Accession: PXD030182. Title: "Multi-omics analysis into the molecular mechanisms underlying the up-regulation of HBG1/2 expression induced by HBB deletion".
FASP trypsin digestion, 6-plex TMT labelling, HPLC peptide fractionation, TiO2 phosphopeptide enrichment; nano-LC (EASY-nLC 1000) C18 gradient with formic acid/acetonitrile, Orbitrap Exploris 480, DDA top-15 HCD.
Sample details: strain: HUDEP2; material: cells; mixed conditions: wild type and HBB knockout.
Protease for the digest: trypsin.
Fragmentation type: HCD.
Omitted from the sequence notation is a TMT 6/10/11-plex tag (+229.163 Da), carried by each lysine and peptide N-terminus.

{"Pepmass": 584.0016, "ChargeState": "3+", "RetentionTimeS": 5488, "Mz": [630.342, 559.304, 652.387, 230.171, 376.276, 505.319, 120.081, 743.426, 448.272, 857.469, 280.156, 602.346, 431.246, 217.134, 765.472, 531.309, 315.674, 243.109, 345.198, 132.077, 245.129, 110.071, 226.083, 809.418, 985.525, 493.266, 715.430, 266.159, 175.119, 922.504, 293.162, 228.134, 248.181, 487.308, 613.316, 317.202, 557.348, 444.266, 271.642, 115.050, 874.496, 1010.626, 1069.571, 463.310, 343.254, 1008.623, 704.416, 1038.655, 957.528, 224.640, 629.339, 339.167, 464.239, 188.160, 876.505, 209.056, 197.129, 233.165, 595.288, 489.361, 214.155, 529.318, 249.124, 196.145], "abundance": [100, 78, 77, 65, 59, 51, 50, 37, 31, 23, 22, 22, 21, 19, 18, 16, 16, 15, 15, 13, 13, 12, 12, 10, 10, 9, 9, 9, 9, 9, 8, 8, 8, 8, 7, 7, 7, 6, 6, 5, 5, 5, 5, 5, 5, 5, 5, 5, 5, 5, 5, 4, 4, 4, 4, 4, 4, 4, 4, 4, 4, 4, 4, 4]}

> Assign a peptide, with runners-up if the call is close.
SNQALNQLFEK
How sure: 0.99

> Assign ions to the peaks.
imm F at 120.081 | int LN at 228.134 | cleaved tag at 230.171 | int NQ at 243.109 | b1 at 317.202 | y1 at 376.276 | b2 at 431.246 | y2-18 at 487.308 | y2 at 505.319 | a3 at 531.309 | b3 at 559.304 | a4 at 602.346 | b4-17 at 613.316 | b4 at 630.342 | y3 at 652.387 | a5 at 715.430 | b5 at 743.426 | y4 at 765.472 | b6 at 857.469 | y5-17 at 876.505 | a7 at 957.528 | b7 at 985.525

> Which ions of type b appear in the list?
b1, b2, b3, b4, b5, b6 and b7.

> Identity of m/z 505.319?
m/z 505.319 is y2: the last 2 residues (EK), charge 1+.

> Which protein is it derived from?
RNA helicase aquarius (AQR, O60306), residues 855 to 865.

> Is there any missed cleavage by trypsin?
No site was missed.